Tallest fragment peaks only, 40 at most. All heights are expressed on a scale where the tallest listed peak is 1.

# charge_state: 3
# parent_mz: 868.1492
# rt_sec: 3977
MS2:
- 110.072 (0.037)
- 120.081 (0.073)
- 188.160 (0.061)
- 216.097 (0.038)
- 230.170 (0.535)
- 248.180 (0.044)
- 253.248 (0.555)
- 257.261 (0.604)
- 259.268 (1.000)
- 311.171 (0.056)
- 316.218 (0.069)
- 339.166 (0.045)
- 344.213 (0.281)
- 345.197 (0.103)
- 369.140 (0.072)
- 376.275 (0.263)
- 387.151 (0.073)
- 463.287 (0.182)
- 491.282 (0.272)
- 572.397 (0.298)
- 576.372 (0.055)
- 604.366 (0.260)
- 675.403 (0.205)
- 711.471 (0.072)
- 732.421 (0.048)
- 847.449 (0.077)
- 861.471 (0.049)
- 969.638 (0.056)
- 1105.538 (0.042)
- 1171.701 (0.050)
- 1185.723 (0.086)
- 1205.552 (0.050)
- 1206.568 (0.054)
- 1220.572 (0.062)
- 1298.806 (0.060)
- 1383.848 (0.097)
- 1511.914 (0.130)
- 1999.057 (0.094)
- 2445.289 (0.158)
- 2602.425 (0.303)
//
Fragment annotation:
mz,ion
376.275,y1 +K[TMT6plex]
572.397,y3 +PV
1171.701,y8
1383.848,y10 +VI
1999.057,y16
344.213,b1 +[TMT6plex]-N
491.282,b2 +F
604.366,b3 +L
675.403,b4 +A
732.421,b5 +G
861.471,b6 +E
1105.538,b8 +ED
711.471,y4-NH3
316.218,a1
463.287,a2
576.372,a3
2602.425,precursor
387.151,AGEE internal
120.081,Imm-F
230.170,whole tag
Suggested sequence: [TMT6plex]-NFLAGEEDNVISQVERPVK[TMT6plex] (prob. 99%)
Modified residues: a TMT 6/10/11-plex tag on the N-terminus and a TMT 6/10/11-plex tag on K19 | Elemental formula: C109[13C]8H190N28[15N]2O36 | Calculated monoisotopic mass: 2601.4168 Da | Explained intensity: 50% | Bond coverage: 11 of 18 | Order taken from the database: E7-D8, V10-I11, S12-R16, P17-V18

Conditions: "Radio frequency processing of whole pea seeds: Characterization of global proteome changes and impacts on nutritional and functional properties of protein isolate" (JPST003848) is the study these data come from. Source species: Lathyrus oleraceus subsp. oleraceus. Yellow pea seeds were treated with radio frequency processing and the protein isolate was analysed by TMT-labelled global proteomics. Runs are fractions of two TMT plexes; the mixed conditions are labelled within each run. The sample: material: seed protein isolate. The proteins underwent trypsin digestion. The experiment used Q Exactive as its mass spectrometer.